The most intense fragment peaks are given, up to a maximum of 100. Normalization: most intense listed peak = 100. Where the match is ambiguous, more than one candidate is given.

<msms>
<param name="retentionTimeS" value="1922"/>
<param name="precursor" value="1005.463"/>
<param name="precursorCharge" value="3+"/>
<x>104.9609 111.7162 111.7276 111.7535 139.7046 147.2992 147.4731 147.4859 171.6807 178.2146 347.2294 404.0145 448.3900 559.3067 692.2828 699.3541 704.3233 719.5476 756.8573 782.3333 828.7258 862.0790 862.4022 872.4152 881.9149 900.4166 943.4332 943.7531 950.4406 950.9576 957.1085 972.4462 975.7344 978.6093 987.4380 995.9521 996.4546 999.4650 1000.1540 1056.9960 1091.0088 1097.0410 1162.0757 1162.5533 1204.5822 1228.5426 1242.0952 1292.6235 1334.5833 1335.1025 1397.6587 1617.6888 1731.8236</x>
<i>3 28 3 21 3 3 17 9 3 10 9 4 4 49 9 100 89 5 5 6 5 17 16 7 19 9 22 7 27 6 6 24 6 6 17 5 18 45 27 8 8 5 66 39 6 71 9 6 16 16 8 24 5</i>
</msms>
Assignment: VSEDTC[+57.0215]PLNVHSYDPQGEGRVDPDLSK
Probability: 90%
PTMs: carbamidomethylation on C6
Chemical formula: C126H196N36O48S
Share of listed intensity explained: 56%
Bond coverage: 13 of 26
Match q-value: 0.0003
Neutral mass: 3013.367 Da
Peak labels:
347.2294: y3 +LSK
559.3067: y5 +PD
699.3541: y13^2
756.8573: y14^2 +D
881.9149: y16^2 +SY
1056.9960: y19^2 +NVH
1162.0757: y21^2 +PL
1242.0952: y22^2 +C[+57.0215]
1292.6235: y23^2 +T
900.4166: y24^3 +D
943.4332: y25^3 +E
972.4462: y26^3 +S
1617.6888: b14
950.4406: b17^2 +PQG
1228.5426: b22^2
1334.5833: b24^2 +PD
999.4650: p-H2O^3
943.7531: y25^3 M+1
950.9576: b17^2 M+1
1335.1025: b24^2 M+1

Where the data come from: Sample details: run type: standard; material: synthetic tryptic peptide pool. Fragment spectra were generated by HCD and measured on Orbitrap Fusion ETD. The peptides are synthetic standards.